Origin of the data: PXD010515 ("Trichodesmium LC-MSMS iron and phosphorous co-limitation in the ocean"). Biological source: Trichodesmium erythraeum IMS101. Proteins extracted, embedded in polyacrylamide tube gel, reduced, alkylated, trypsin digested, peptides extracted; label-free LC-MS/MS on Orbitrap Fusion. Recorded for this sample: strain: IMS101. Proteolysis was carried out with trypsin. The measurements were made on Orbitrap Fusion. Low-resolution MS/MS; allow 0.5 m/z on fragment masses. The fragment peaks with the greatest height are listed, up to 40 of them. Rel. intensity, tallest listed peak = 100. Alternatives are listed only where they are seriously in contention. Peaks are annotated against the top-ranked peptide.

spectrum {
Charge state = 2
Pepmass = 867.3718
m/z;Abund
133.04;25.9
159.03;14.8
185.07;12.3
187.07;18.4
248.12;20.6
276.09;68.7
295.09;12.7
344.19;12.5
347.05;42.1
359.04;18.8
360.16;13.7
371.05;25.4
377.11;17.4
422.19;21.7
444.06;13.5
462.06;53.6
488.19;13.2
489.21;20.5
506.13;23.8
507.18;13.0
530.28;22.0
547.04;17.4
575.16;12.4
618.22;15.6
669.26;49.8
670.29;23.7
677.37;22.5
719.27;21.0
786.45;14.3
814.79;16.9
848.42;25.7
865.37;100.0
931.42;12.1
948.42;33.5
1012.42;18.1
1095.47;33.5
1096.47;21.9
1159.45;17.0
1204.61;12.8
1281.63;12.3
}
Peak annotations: 248.12 = y2 +TK, 377.11 = y3 +E, 506.13 = y4 +E, 669.26 = y5 +Y, 865.37 = y7 +PV, 1012.42 = y8 +M[Oxidation], 1159.45 = y9 +F, 187.07 = b2 +DA, 347.05 = b3 +C[Carbamidomethyl], 462.06 = b4 +D, 575.16 = b5 +I, 359.04 = y3-H2O, 488.19 = y4-H2O, 489.21 = y4-NH3, 848.42 = y7-NH3, 444.06 = b4-H2O, 159.03 = a2, 670.29 = y5 M+1
Putative peptide: DAC[Carbamidomethyl]DIFM[Oxidation]PVYEETK
Probability: 99%
Not ruled out: none
PTMs: carbamidomethylation on C3 and oxidation on M7; Formula: C75H112N16O27S2; Theoretical neutral mass: 1732.7324 Da; Mass error: -1.9 ppm; Backbone bonds with an ion: 10 of 13; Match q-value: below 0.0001; Source protein: Transaldolase (tal, Q118F4)